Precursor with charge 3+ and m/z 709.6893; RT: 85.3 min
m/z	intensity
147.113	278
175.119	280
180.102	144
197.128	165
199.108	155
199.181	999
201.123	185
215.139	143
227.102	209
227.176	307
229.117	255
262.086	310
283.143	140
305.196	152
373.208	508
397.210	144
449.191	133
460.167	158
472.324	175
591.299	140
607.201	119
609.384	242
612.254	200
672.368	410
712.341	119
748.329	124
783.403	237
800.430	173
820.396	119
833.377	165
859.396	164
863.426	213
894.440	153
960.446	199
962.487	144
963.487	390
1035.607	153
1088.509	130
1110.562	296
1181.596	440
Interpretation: LIM[Oxidation]NSEEIAFYQGNKPEK
Posterior probability: 0.99
Other possibilities: none in contention
Modifications: oxidation on M3; Chemical formula: C94H147N23O31S; Share of listed intensity explained: 58%; Cleavages seen: 10 of 17; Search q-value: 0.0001; Organism: Caenorhabditis elegans
Assignments: y1 = 147.113, internal PE-CO = 199.108, a2 = 199.181, internal PE = 227.102, b2 = 227.176, internal M[Oxidation]N = 262.086, y3 = 373.208, internal NSEE = 460.167, y10++ = 591.299, y6 = 672.368, y7-NH3 = 783.403, y7 = 800.430, y14++ = 820.396, b7 = 833.377, y8 = 963.487, y9 = 1110.562, y10 = 1181.596

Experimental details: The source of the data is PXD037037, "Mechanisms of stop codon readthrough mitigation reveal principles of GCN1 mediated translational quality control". The study's record names Caenorhabditis elegans and Homo sapiens. enzyme=trypsin. Recorded with HCD fragmentation (instrument: Q Exactive HF).